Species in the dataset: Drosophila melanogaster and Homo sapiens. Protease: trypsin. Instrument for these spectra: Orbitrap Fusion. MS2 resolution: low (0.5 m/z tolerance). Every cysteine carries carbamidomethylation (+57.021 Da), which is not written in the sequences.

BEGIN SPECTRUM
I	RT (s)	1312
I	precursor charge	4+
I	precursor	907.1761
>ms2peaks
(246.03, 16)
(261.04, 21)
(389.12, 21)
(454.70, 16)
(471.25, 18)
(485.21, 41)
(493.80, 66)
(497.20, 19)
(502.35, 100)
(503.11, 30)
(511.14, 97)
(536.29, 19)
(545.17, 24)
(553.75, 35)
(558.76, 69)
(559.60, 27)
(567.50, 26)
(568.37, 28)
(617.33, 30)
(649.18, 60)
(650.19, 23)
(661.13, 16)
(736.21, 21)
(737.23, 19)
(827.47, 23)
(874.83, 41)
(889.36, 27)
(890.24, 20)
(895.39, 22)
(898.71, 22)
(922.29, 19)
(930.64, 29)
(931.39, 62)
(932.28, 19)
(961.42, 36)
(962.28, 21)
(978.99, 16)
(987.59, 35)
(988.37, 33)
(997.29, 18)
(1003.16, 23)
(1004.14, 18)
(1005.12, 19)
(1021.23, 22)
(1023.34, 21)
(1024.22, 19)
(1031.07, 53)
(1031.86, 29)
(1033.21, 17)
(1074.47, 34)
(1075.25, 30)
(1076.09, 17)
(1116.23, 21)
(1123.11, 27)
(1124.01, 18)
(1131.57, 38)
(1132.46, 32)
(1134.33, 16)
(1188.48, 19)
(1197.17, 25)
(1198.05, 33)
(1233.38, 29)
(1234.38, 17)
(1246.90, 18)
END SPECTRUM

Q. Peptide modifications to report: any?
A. No reportable modification.

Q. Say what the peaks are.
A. y2 +NK (261.04), y3 +Q (389.12), y5 +PY (649.18), y6 +S (736.21), y9 +SSL (1023.34), y18++ (987.59), y19++ +S (1031.07), y20++ +S (1074.47), y21++ +N (1131.57), y23++ +VM (1246.90), b9 (1021.23), b9++ (511.14), b10 +I (1134.33), b6-H2O (661.13), b11++ or y11++ (617.33), y17++ or b17-H2O++ (931.39), y22++ or b22++ (1197.17), b11 or y11 (1233.38), y5 isotope (650.19)

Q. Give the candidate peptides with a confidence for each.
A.
* EPSHNNNNNIVMNSSINSGMTHPISSLSPYQNK, secure

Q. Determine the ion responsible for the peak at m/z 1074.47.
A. The m/z 1074.47 peak is y20++, meaning the last 20 residues (SSINSGMTHPISSLSPYQNK), charge 2+.

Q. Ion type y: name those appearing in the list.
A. y2, y3, y5, y6, y9, y18, y19, y20, y21 and y23.

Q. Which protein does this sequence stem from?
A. Replication protein A 70 kDa DNA-binding subunit (RPA1, Q24492, Drosophila melanogaster), residues 146 to 178.

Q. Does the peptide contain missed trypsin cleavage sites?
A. No missed sites.